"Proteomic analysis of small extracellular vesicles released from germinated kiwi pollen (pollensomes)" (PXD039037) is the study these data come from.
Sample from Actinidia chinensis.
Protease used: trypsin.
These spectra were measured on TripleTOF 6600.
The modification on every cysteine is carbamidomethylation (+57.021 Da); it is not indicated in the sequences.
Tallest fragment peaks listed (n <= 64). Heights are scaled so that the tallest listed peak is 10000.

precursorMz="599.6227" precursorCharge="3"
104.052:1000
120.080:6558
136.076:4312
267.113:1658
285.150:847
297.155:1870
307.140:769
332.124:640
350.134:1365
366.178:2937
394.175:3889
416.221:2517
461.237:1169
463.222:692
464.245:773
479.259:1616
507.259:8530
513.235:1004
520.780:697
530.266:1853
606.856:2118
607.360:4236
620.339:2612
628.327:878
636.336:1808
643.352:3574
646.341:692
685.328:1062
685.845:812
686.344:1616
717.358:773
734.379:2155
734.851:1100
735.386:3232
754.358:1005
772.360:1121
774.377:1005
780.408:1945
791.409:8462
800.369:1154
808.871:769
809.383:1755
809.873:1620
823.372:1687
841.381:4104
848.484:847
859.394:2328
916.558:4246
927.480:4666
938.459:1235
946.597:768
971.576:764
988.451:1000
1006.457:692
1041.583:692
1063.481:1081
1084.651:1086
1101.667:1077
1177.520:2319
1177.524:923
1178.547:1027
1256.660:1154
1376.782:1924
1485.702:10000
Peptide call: ALHDTFSSFGNILSCK
Match confidence: near certain, 99%
PTMs: only the fixed ones
Precursor error: -5.6 ppm
Matched intensity: 37%
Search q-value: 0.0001
Neutral mass: 1795.846 Da
Order not fixed by the main ion series: A1-F6, C15-K16
Ions assigned: 120.08 -> imm. F, 307.14 -> y2, 394.18 -> y3, 507.26 -> y4, 620.34 -> y5, 685.33 -> b6, 717.36 -> y6-NH3, 734.38 -> y6, 754.36 -> b7-H2O, 772.36 -> b7, 774.38 -> y7-NH3, 791.41 -> y7, 841.38 -> b8-H2O, 859.39 -> b8, 938.46 -> y8, 988.45 -> b9-H2O, 1006.46 -> b9, 1063.48 -> b10, 1177.52 -> b11
Further peaks fit a co-eluting peptide: EHVIKPVIPAQYMDDNTIFHLNPSGR [z=5] - 366.18 -> b3, 416.22 -> y4, 479.26 -> b4, 530.27 -> y5, 643.35 -> y6, 780.41 -> y7, 916.56 -> b8, 927.48 -> y8, 1084.65 -> b10, 1485.70 -> y13